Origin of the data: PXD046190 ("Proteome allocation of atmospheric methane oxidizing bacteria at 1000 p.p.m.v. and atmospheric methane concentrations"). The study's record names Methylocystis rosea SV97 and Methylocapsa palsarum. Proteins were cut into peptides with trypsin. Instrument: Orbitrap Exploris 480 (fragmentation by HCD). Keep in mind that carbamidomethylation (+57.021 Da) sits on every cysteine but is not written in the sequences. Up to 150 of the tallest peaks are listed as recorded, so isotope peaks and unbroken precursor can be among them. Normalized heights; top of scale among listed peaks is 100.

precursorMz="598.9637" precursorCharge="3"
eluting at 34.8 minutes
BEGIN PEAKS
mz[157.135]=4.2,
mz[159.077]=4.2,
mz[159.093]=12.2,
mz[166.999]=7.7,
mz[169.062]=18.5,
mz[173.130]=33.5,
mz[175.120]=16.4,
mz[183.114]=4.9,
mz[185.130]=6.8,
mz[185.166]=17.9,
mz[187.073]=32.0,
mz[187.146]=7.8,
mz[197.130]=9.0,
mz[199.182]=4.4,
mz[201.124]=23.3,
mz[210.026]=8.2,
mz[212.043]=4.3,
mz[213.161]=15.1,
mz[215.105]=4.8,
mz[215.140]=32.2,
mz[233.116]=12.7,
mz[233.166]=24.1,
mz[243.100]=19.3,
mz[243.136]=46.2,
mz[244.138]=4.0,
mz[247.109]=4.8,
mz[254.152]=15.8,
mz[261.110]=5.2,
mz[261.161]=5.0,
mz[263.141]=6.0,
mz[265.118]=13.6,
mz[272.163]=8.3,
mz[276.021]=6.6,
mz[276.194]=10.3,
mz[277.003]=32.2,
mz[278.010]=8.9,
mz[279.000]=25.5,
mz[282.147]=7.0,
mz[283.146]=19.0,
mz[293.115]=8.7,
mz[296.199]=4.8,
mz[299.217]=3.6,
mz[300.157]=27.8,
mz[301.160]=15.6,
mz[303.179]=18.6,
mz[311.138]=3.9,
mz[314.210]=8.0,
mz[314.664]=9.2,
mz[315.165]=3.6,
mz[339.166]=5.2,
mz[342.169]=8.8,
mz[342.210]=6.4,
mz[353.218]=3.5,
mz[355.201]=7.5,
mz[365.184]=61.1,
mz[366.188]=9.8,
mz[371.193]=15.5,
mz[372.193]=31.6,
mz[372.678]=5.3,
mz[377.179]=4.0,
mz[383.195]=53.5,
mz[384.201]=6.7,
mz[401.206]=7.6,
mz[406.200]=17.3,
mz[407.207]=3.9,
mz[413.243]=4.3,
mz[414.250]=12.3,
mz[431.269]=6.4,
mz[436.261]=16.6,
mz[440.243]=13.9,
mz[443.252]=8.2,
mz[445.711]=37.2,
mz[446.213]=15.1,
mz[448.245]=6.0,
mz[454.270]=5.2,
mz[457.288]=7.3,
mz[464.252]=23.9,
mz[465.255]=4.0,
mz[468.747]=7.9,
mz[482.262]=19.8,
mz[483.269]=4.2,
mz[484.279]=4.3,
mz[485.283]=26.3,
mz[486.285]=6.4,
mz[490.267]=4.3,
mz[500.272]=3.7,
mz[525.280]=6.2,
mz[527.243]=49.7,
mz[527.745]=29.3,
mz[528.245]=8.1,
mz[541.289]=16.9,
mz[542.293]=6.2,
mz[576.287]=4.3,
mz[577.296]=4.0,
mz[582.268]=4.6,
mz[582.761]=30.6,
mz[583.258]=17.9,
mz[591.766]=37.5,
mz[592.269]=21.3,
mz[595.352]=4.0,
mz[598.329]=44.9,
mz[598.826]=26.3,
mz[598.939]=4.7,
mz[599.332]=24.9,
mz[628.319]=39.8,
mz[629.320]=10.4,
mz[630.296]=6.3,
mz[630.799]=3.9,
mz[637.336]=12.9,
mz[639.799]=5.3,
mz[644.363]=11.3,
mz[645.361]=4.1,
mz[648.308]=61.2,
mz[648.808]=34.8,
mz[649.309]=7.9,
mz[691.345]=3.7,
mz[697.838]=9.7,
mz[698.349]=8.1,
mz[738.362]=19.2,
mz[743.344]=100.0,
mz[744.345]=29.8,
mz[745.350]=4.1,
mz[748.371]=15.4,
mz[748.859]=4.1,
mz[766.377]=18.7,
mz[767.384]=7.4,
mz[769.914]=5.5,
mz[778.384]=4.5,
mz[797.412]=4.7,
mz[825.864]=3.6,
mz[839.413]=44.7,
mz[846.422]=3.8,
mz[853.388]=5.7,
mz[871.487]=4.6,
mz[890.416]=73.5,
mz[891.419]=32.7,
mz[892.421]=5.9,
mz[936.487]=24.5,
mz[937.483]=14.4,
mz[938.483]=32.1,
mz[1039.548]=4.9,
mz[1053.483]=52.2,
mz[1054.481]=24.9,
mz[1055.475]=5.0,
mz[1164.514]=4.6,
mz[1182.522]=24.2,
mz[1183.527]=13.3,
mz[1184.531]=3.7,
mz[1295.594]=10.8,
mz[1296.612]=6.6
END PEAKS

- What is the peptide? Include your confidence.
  {"EGLTVLEYFN(deam)STHGAR": "99%"}

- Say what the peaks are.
  a2 159.077; b2-18 169.062; int. TV-28 173.130; y1 175.120; int. TV-18 183.114; int. VL-28 185.166; b2 187.073; int. LT-28 187.146; int. LT-18 197.130; int. TV 201.124; int. VL 213.161; int. LT 215.140; int. LE 243.136; int. LE 13C 244.138; int. EY-28 265.118; a3 272.163; b3-18 282.147; int. YF-28 283.146; int. EY 293.115; int. LTV-18 296.199; b3 300.157; y3 303.179; int. YF 311.138; int. LTV 314.210; y6^2+ 314.664; y6^2+ 13C 315.165; b4-18 383.195; b4-18 13C 384.201; b4 401.206; int. LEY 406.200; y4 440.243; int. TVLE 443.252; y8^2+ 445.711; y8^2+ 13C 446.213; b5-18 482.262; b5-18 13C 483.269; b5 500.272; y9^2+ 527.243; y9^2+ 13C 527.745; y9^2+ 13C2 528.245; y5 541.289; y5 13C 542.293; y10-18^2+ 582.761; y10-18^2+ 13C 583.258; y10^2+ 591.766; y10^2+ 13C 592.269; b6-18 595.352; y6 628.319; y6 13C 629.320; y11-17^2+ 639.799; y11^2+ 648.308; y11^2+ 13C 648.808; y11^2+ 13C2 649.309; y12^2+ 697.838; y7 743.344; y7 13C 744.345; y7 13C2 745.350; y13^2+ 748.371; y8 890.416; y8 13C 891.419; y8 13C2 892.421; y9 1053.483; y9 13C 1054.481; y10-18 1164.514; y10 1182.522; y10 13C 1183.527; y10 13C2 1184.531

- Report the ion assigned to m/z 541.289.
  m/z 541.289 represents y5, namely the last 5 residues (THGAR), charge 1+.

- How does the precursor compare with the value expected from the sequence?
  Calc. m/z 598.9601, error +6.0 ppm.